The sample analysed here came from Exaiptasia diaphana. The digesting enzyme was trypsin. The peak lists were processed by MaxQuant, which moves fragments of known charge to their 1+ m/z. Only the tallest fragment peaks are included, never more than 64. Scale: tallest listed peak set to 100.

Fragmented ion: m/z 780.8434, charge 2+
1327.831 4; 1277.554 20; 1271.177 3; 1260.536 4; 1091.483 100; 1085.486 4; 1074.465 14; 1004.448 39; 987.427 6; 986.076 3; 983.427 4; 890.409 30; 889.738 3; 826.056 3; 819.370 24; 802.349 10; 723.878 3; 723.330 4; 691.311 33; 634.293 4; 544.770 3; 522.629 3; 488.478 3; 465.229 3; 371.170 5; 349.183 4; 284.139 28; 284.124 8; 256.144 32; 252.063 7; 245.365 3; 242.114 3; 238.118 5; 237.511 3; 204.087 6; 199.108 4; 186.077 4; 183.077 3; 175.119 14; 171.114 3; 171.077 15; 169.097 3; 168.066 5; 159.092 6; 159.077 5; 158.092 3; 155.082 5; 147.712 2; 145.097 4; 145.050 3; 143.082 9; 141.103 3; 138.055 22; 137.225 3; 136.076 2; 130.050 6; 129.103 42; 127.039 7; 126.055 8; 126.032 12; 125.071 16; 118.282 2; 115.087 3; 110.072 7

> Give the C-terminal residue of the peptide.
Arginine, i.e. R.

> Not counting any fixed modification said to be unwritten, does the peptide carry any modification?
No.

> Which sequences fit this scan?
{"DAPWSNAQGGNNSSR": "99%"}

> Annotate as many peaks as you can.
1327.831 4 ?; 1277.554 20 y12; 1271.177 3 ?; 1260.536 4 y12-NH3; 1091.483 100 y11; 1085.486 4 ?; 1074.465 14 y11-NH3; 1004.448 39 y10; 987.427 6 y10-NH3; 986.076 3 ?; 983.427 4 ?; 890.409 30 y9; 889.738 3 ?; 826.056 3 ?; 819.370 24 y8; 802.349 10 y8-NH3; 723.878 3 ?; 723.330 4 y14²⁺; 691.311 33 y7; 634.293 4 y6; 544.770 3 ?; 522.629 3 ?; 488.478 3 ?; 465.229 3 ?; 371.170 5 internal PWS; 349.183 4 y3; 284.139 28 internal PW; 284.124 8 b3; 256.144 32 internal PW-CO; 252.063 7 ?; 245.365 3 ?; 242.114 3 ?; 238.118 5 ?; 237.511 3 ?; 204.087 6 ?; 199.108 4 ?; 186.077 4 ?; 183.077 3 ?; 175.119 14 y1; 171.114 3 ?; 171.077 15 ?; 169.097 3 internal AP; 168.066 5 ?; 159.092 6 immonium W; 159.077 5 a2; 158.092 3 y1-NH3; 155.082 5 ?; 147.712 2 ?; 145.097 4 ?; 145.050 3 ?; 143.082 9 ?; 141.103 3 internal AP-CO; 138.055 22 ?; 137.225 3 ?; 136.076 2 ?; 130.050 6 ?; 129.103 42 ?; 127.039 7 ?; 126.055 8 ?; 126.032 12 ?; 125.071 16 ?; 118.282 2 ?; 115.087 3 ?; 110.072 7 ?